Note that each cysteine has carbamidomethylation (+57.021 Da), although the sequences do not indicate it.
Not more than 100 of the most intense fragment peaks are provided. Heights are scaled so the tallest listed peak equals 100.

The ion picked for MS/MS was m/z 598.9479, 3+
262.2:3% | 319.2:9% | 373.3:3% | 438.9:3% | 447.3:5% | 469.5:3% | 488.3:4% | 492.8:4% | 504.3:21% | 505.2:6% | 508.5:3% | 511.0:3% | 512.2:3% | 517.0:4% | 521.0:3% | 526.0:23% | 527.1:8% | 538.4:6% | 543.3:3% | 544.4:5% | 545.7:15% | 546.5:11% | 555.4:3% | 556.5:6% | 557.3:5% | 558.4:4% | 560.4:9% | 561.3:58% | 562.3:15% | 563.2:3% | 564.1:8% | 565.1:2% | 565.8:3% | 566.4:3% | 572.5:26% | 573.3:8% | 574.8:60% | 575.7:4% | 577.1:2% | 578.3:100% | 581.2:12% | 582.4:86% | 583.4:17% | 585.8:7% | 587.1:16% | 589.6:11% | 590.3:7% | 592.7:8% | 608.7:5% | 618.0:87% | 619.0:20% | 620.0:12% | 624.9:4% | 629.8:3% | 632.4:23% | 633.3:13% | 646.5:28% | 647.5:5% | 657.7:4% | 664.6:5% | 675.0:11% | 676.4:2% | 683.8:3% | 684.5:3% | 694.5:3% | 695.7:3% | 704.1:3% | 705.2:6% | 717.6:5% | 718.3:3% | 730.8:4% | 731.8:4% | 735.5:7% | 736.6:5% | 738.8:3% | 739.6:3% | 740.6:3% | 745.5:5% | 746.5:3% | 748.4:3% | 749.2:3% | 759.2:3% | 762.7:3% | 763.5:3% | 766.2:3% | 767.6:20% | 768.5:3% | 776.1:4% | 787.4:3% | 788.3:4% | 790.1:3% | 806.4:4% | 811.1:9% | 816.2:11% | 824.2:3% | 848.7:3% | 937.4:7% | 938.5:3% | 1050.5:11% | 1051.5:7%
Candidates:
* MNTECVAMLLAGGQGSR (prob. 99%)
Mods: only the fixed ones | Formula: C71H123N23O25S3 | Calculated mass: 1793.8223 Da | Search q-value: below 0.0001 | Protein match: Glucose-1-phosphate adenylyltransferase (glgC, A0AAC9QTF4) | Precursor neutral mass: 1793.822 Da
Fragment matches: 262.2: y2, 319.2: y3, 447.3: y4, 504.3: y5, 505.2: y5 iso1, 526.0: b9^2, 561.3: y6, 562.3: y6 iso1, 582.4: b10^2, 618.0: b11^2, 632.4: y7, 646.5: b12^2, 675.0: b13^2, 745.5: y8, 746.5: y8 iso1, 767.6: b15^2, 806.4: b7, 811.1: b16^2, 937.4: b8, 938.5: b8 iso1, 1050.5: b9, 1051.5: b9 iso1

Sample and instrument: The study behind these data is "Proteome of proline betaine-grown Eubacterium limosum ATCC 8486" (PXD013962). Sampled organism(s): Eubacterium limosum. Sample conditions: strain: ATCC 8486; material: cells; medium: defined medium with 50 mM proline betaine; treatment: growth substrate proline betaine. The enzyme used for digestion was trypsin. The mass spectrometer used for acquisition was Orbitrap Fusion. Fragment masses are of low resolution, good to about 0.5 m/z.